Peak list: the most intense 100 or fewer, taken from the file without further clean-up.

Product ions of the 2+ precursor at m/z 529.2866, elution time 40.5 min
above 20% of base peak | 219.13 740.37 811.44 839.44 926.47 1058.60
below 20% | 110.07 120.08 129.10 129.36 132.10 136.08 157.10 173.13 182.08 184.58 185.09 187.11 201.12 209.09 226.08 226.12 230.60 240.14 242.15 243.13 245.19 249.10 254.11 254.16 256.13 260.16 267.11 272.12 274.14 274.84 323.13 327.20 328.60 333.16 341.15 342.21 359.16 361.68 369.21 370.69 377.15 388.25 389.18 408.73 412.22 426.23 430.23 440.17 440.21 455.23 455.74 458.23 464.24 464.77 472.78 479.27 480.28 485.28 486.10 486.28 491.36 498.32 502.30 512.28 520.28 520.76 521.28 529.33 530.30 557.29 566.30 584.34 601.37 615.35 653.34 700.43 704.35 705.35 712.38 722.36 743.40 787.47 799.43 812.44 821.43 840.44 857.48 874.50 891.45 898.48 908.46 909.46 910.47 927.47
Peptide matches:
1. RPPQSSSVSL - confident
Mods: none; Monoisotopic mass: 1056.5564 Da; Mass error: +2.1 ppm; Bond coverage: 7 of 9; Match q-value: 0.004; Protein match: Protein transport protein Sec16A (SEC16A, O15027); Protein's organism: Homo sapiens; Neutral mass: 1056.559 Da
Fragment annotation: 839.44 is b8, 926.47 is b9, 219.13 is y2, 811.44 is a8, 740.37 is b7, 840.44 is b8 M+1, 722.36 is b7-H2O, 927.47 is b9 M+1, 821.43 is b8-H2O, 132.10 is y1, 653.34 is b6, 201.12 is y2-H2O, 908.46 is b9-H2O, 361.68 is b7-H2O 2+, 909.46 is b9-H2O M+1, 256.13 is int(SSV-H2O), 479.27 is b4, 254.16 is b2, 898.48 is a9, 226.12 is int(PQ), 187.11 is int(SV), 812.44 is a8 M+1, 370.69 is b7 2+, 566.30 is b5, 520.28 is prec-H2O 2+, 274.14 is int(SSV), 455.23 is b9-NH3 2+

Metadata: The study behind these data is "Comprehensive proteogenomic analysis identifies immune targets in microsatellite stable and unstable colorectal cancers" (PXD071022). The sample is from Homo sapiens. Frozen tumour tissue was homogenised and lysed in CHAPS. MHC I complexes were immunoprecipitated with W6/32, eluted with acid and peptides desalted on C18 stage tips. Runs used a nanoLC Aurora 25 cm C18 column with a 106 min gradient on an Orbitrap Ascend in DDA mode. Recorded for this sample: material: primary tumor tissue (colon); clinical group: colorectal adenocarcinoma; extract: HLA class I peptides (W6/32 immunoprecipitation). The workflow contained no protease digestion step. The measurements were made on Orbitrap Ascend.